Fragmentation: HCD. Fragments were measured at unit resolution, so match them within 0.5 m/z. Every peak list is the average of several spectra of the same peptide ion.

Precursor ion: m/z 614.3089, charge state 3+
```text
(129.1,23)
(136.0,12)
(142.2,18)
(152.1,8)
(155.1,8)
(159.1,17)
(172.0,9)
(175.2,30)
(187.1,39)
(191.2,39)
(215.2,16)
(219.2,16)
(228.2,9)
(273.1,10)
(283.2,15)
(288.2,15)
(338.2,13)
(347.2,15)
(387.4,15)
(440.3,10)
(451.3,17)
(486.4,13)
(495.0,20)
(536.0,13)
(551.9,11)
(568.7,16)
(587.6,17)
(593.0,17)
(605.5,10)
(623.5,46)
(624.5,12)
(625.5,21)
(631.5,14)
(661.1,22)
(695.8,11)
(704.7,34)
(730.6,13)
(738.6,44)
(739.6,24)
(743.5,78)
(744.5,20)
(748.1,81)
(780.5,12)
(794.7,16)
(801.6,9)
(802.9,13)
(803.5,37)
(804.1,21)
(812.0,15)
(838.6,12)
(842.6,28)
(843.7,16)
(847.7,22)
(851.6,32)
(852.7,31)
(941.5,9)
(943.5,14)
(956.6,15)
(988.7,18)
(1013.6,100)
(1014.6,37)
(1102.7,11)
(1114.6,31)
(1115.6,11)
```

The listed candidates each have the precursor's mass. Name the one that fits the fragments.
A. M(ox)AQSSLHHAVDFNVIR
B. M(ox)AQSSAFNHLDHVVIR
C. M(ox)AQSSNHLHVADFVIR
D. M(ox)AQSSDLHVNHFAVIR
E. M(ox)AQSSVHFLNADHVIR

Chosen: B (M(ox)AQSSAFNHLDHVVIR). The b and y ions that match come to 11 for A, 19 for B, 11 for C, 11 for D and 10 for E.

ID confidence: 99%
Peak annotations: 175.2 (y1+) | 288.2 (y2+) | 387.4 (y3+) | 486.4 (y4+) | 623.5 (y5+) | 738.6 (y6+) | 851.6 (y7+) | 988.7 (y8+) | 495.0 (y8++) | 1102.7 (y9+) | 551.9 (y9++) | 625.5 (y10++) | 661.1 (y11++) | 704.7 (y12++) | 748.1 (y13++) | 812.0 (y14++) | 847.7 (y15++) | 219.2 (b2+) | 347.2 (b3+) | 191.2 (a2+) | 624.5 (y5+ M+1) | 739.6 (y6+ M+1)